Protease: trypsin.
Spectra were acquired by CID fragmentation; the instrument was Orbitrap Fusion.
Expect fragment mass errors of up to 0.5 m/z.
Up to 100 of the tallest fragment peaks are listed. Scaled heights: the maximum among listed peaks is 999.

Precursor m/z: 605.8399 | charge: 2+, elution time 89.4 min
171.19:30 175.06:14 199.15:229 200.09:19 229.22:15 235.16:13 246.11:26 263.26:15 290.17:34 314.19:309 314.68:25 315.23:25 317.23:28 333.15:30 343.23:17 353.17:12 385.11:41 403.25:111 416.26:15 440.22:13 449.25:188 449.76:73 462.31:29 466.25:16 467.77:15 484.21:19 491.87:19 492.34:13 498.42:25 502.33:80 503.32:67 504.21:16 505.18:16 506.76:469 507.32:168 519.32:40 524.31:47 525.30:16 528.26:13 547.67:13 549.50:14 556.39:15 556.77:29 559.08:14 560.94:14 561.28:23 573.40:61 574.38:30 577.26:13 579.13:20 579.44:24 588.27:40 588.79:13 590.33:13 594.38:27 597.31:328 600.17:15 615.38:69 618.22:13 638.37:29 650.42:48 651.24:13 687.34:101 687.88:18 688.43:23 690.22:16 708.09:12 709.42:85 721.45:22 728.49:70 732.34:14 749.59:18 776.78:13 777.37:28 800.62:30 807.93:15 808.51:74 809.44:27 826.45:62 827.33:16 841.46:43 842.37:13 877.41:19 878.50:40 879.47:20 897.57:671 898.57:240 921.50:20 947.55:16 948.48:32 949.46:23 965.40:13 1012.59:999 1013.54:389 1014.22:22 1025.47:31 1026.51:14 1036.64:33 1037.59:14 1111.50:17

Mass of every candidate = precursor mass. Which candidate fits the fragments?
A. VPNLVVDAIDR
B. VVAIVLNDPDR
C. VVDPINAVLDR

It's C: VVDPINAVLDR. Per candidate, the matched b and y ions number 11 for A, 11 for B and 21 for C.

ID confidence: firm, 99%
Fragment assignments:
1012.59: y9+
897.57: y8+
506.76: y9++
1013.54: y9+ M+1
314.19: b3+
898.57: y8+ M+1
199.15: b2+
449.25: y8++
403.25: y3+
687.34: y6+
709.42: b7+
502.33: y4+
808.51: b8+
573.40: y5+
524.31: b5+
290.17: y2+
1036.64: b10+
171.19: a2+
574.38: y5+ M+1
800.62: y7+
638.37: b6+
809.44: b8+ M+1
921.50: b9+
525.30: b5+ M+1
1037.59: b10+ M+1